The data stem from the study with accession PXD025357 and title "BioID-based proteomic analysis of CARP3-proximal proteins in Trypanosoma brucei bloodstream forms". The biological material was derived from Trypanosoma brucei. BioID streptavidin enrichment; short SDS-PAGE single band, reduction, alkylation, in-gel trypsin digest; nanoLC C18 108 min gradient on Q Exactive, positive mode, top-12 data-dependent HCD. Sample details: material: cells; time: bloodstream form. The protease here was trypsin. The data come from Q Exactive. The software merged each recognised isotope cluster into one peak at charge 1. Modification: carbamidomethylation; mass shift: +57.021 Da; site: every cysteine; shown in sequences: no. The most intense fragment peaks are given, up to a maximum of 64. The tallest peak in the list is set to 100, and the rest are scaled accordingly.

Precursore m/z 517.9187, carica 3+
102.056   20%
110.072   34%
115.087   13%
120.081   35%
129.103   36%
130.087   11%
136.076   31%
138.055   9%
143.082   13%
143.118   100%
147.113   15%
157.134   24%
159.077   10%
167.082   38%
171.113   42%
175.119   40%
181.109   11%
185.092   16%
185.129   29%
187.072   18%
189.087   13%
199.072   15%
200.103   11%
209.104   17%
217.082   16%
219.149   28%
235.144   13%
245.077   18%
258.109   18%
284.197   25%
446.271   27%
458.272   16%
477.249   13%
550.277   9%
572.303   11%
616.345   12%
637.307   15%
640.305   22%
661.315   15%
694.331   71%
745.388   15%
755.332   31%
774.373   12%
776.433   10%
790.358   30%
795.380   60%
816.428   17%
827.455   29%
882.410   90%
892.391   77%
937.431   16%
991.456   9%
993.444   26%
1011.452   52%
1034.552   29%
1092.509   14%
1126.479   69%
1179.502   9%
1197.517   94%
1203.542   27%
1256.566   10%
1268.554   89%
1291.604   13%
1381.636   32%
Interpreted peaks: 175.12 = y1 +R, 550.28 = y4 +CSK, 637.31 = y5 +S, 694.33 = y6 +G, 795.38 = y7 +T, 882.41 = y8 +S, 1011.45 = y9 +E, 1126.48 = y10 +D, 1197.52 = y11 +A, 1268.55 = y12 +A, 1381.64 = y13 +L, 171.11 = b2 +GL, 284.20 = b3 +L, 993.44 = y9-H2O, 1179.50 = y11-H2O, 143.12 = a2, 115.09 = int. AA-CO, 143.08 = int. AA, 157.13 = int. LA-CO, 159.08 = int. TG, 185.13 = int. LA, 187.07 = int. AD, 189.09 = int. ST, 199.07 = int. ES-H2O, 217.08 = int. ES, 245.08 = int. DE, 258.11 = int. AAD, 102.06 = imm. E
Best match: GLLAADESTGSCSKR
Match probability: 0.99
Not ruled out: none
Monoisotopic mass: 1550.7359 Da
Precursor error: -1.0 ppm
Intensity explained: 57%
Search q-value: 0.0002
Protein's organism: Trypanosoma brucei
Order not shown by the fragments: G1-L2, C12-K14